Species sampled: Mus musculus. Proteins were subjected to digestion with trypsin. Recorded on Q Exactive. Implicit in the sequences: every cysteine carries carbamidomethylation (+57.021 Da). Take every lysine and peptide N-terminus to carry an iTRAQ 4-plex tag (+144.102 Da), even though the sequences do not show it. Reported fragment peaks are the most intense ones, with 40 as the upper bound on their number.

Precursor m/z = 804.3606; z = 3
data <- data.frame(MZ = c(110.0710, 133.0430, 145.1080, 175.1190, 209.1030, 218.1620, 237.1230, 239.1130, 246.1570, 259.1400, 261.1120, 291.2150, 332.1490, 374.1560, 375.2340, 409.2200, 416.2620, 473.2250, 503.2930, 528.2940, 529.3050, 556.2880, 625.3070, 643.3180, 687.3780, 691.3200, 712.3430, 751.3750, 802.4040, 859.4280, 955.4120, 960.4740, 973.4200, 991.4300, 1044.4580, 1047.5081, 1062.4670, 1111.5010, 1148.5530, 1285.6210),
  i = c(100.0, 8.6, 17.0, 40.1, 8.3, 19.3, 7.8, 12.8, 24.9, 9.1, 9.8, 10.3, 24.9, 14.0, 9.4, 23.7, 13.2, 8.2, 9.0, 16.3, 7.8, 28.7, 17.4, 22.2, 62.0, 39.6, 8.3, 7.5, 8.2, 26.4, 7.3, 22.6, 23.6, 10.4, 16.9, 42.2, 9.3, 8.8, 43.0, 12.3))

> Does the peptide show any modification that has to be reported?
Yes, the following: oxidation on M18.

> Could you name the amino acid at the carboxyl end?
That is arginine (R).

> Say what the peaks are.
175.12 y1+; 375.23 y3+; 751.38 y7+; 1111.50 y11+; 246.16 b1+; 409.22 b2+; 556.29 b3+; 643.32 b4+; 991.43 b7+; 1062.47 b8+; 259.14 y2-NH3+; 529.31 y5-CH4SO+; 687.38 y7-CH4SO+; 802.40 y8-CH4SO+; 859.43 y9-CH4SO+; 960.47 y10-CH4SO+; 1047.51 y11-CH4SO+; 1148.55 y12-CH4SO+; 625.31 b4-H2O+; 973.42 b7-H2O+; 1044.46 b8-H2O+; 218.16 a1+; 528.29 a3+; 209.10 int(AH); 239.11 int(HT); 110.07 imm(H); 133.04 imm(C(cam)); 145.11 intact tag

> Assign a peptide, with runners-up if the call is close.
TYFSCTSAHTSTGDGTAM(+15.99)VTR
Assignment confidence: 0.99

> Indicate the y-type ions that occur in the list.
y1, y3, y7 and y11.

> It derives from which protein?
Succinate dehydrogenase [ubiquinone] flavoprotein subunit, mitochondrial (Sdha, Q8K2B3), residues 262 to 282.

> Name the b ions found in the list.
b1, b2, b3, b4, b7 and b8.

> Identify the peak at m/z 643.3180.
The signal at m/z 643.3180 corresponds to b4+, namely the first 4 residues (TYFS), charge 1+.